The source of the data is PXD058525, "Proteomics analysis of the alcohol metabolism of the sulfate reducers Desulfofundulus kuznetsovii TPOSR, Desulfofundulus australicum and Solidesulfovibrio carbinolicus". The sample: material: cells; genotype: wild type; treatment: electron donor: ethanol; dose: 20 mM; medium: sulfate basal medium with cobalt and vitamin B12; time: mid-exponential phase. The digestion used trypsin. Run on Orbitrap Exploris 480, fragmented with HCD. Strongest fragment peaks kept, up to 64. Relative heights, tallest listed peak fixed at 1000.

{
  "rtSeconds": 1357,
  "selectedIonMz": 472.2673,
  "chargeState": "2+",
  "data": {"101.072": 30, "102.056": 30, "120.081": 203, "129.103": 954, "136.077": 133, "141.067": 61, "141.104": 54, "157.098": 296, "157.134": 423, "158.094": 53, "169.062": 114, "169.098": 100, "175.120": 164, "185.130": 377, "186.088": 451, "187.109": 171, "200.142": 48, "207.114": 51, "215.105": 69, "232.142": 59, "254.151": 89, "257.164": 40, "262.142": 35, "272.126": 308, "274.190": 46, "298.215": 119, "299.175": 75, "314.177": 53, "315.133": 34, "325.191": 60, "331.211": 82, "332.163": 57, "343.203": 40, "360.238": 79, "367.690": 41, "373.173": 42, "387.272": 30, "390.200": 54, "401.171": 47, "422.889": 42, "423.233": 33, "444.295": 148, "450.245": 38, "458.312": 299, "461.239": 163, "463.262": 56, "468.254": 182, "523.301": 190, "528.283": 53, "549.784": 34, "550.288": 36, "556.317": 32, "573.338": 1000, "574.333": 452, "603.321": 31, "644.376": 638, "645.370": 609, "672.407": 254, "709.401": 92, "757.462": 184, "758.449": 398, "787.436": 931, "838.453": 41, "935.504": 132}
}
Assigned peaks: 175.120 y1 +R; 274.190 y2 +V; 387.272 y3 +I; 458.312 y4 +A; 573.338 y5 +D; 672.407 y6 +V; 787.436 y7 +D; 157.098 b2 +GV; 272.126 b3 +D; 158.094 y1-NH3; 257.164 y2-NH3; 556.317 y5-NH3; 129.103 a2; 463.262 precursor-H2O^2; 401.171 internal-DVDA
Matches:
  GVDVDAIVR - 0.99
Intensity explained: 40%
Backbone bonds with an ion: 7 of 8
Protein: 23S rRNA (Guanosine(2251)-2'-O)-methyltransferase RlmB (C3Y92_03130, A0A4P6HQK9)
Probably mixed in: ALLALAQDK (2+, m/z 471.79): 185.130 b2; 262.142 y2; 298.215 b3; 390.200 y3; 461.239 y4; 758.449 y7